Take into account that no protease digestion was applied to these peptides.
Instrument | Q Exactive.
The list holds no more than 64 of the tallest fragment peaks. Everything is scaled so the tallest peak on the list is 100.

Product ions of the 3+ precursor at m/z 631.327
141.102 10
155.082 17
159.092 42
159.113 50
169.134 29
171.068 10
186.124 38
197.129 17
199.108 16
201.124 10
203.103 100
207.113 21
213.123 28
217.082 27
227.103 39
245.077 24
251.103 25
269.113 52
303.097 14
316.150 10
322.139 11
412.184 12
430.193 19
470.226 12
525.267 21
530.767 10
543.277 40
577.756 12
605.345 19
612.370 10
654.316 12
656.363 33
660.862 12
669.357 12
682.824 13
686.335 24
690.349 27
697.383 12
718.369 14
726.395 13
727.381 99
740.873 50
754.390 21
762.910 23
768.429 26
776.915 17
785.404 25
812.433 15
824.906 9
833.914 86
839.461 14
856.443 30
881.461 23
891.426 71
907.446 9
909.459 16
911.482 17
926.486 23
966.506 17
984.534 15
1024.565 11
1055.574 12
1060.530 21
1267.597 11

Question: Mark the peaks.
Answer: {"y2 +YS": 269.11, "b2 +DE": 245.08, "b4 +GK": 430.19, "b5 +L": 543.28, "b6 +L": 656.36, "b7 +E": 785.40, "b8 +A": 856.44, "b9 +K": 984.53, "b14++": 727.38, "b15++ +V": 776.92, "b16++ +A": 812.43, "y2-H2O": 251.10, "y3-H2O": 322.14, "b4-H2O": 412.18, "b5-H2O": 525.27, "b13-H2O++": 660.86, "b14-H2O++": 718.37, "a2": 217.08, "int VTD": 316.15}

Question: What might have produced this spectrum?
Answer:
1. DEGKLLEAKGPVTDVAYS, very strong, 99%

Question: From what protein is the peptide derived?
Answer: WD repeat-containing protein 1 (Wdr1, O88342, Mus musculus), residues 481 to 498.

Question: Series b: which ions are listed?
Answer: b2, b4, b5, b6, b7, b8, b9, b14, b15 and b16.

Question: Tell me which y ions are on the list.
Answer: y2.